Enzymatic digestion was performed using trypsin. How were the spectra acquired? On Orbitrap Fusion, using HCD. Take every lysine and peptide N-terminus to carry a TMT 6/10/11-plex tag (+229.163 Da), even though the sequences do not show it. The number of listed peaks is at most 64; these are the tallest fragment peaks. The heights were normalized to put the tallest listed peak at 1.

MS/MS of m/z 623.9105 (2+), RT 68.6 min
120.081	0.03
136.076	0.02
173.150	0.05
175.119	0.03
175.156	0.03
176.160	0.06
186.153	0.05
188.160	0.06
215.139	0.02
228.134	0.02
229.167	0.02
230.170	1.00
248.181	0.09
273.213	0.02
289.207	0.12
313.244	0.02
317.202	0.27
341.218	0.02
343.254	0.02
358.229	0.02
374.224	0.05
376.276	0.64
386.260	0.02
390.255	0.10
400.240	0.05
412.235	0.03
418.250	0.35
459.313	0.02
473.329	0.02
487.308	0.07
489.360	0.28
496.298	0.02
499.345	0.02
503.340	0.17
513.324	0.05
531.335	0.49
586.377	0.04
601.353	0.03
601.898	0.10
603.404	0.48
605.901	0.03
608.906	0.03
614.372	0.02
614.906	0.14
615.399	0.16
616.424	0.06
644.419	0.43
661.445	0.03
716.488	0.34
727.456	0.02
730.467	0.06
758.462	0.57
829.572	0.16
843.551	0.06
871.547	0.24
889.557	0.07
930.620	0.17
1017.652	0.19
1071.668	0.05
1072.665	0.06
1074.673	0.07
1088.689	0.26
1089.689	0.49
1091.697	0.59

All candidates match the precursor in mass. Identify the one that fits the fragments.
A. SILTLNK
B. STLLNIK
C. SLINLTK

Candidate B. Matches among the b and y ions: 6 for A, 12 for B and 4 for C.

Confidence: confident, 99%
Assignments: 215.139 internal TL; 228.134 internal LN; 230.170 cleaved tag; 289.207 a(1); 317.202 b(1); 341.218 internal LLN; 376.276 y(1); 390.255 a(2); 400.240 b(2)-18; 418.250 b(2); 489.360 y(2); 503.340 a(3); 513.324 b(3)-18; 531.335 b(3); 586.377 y(3)-17; 603.404 y(3); 614.906 precursor-18^2; 615.399 precursor-17^2; 616.424 a(4); 644.419 b(4); 716.488 y(4); 730.467 a(5); 758.462 b(5); 829.572 y(5); 843.551 a(6); 871.547 b(6); 930.620 y(6)